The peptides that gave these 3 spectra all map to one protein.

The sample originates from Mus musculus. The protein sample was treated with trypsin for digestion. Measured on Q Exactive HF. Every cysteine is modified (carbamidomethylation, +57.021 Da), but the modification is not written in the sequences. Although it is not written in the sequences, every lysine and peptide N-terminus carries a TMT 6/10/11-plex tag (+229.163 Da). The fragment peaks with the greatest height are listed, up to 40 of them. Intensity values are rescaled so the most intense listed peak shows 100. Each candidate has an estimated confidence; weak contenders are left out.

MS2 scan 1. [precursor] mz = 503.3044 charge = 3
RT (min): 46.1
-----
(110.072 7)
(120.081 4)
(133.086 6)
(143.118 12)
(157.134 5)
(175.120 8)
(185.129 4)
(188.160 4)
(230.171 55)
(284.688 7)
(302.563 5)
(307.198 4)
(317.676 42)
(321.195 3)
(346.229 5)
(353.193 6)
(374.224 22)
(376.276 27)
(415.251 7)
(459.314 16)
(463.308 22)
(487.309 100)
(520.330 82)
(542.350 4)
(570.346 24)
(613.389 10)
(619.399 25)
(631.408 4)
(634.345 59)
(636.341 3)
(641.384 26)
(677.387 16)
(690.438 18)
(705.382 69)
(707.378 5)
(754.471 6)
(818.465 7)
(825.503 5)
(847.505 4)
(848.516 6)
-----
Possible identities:
* GSIM(ox)ALAVGSK - 99%
Peak identities: int(AL-CO) (157.134), int(AL) (185.129), cleaved tag (230.171), a2 (346.229), b2 (374.224), y1 (376.276), a3 (459.314), y2 (463.308), b3 (487.309), y3 (520.330), b4-CH4SO (570.346), y4 (619.399), b4 (634.345), b5-CH4SO (641.384), a5 (677.387), y5 (690.438), b5 (705.382), b6-CH4SO (754.471), b6 (818.465), b7-CH4SO (825.503)

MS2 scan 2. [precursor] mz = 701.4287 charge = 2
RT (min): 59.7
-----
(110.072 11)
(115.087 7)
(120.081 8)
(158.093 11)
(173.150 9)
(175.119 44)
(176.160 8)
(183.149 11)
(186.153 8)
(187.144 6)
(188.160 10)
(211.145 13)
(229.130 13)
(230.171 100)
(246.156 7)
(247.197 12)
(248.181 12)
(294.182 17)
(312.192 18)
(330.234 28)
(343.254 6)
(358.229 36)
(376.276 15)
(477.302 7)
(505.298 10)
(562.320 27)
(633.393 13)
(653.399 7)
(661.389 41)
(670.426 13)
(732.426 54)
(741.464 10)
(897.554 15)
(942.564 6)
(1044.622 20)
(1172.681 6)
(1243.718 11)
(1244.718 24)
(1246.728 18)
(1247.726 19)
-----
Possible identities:
* QFGVAPLTIAR - 99%
Peak identities: immonium F (120.081), y1-NH3 (158.093), y1 (175.119), int(PL-CO) (183.149), int(PL) (211.145), y2-NH3 (229.130), cleaved tag (230.171), y2 (246.156), int(PLT-H2O) (294.182), int(PLT) (312.192), a1 (330.234), b1 (358.229), a2 (477.302), b2 (505.298), b3 (562.320), a4 (633.393), y6-NH3 (653.399), b4 (661.389), y6 (670.426), b5 (732.426), y7 (741.464), y9 (897.554), b7 (942.564), y10 (1044.622)

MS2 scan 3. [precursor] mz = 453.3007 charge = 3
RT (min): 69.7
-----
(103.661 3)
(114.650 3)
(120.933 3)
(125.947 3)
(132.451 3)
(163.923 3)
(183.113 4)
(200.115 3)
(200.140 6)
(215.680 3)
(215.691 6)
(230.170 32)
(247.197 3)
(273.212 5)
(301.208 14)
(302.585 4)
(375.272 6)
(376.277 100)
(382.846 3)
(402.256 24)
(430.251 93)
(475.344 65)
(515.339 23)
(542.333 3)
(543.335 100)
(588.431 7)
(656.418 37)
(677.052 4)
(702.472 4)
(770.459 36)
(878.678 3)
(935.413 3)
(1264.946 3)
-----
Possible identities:
* AEILNLVK - 99%
Peak identities: cleaved tag (230.170), a1 (273.212), b1 (301.208), y1 (376.277), a2 (402.256), b2 (430.251), y2 (475.344), a3 (515.339), b3 (543.335), y3 (588.431), b4 (656.418), y4 (702.472), b5 (770.459)

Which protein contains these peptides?
Collagen alpha-3(VI) chain (Col6a3, E9PWQ3).